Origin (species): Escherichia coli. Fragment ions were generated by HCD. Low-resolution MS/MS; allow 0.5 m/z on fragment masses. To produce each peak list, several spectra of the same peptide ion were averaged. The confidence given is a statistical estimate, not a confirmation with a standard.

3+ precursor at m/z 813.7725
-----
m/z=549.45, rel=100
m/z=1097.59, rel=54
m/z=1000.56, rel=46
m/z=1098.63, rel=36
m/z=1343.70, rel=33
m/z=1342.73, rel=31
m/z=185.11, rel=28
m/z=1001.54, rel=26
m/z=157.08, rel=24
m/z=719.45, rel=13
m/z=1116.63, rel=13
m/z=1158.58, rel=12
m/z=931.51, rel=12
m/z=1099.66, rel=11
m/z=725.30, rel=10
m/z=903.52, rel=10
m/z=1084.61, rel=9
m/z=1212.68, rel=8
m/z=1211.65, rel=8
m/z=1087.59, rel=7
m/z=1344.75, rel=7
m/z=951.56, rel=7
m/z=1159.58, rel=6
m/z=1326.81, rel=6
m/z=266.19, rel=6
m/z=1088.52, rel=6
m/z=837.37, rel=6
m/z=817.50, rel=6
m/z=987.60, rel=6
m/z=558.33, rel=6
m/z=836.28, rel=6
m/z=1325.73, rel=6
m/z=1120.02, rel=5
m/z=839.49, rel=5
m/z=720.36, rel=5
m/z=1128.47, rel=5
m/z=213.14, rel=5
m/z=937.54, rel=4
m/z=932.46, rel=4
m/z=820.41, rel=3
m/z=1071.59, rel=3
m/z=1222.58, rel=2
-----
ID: ALANFYHLGQLNPPALSGSDILK
Probability correct: 90%
Competing matches: none
Theoretical neutral mass: 2438.2958 Da; Protein: Putative dehydratase subunit YjiM (yjiM, P39384); Location: 179-201
Marked peaks: {"157.08": "a2", "185.11": "b2", "549.45": "y11++", "719.45": "y7", "817.50": "b7", "903.52": "y9", "987.60": "b9", "1000.56": "y10", "1001.54": "y10 13C", "1087.59": "a10", "1097.59": "y11", "1098.63": "y11 13C", "1211.65": "y12", "1325.73": "b12-NH3", "1342.73": "b12", "1343.70": "b12 13C"}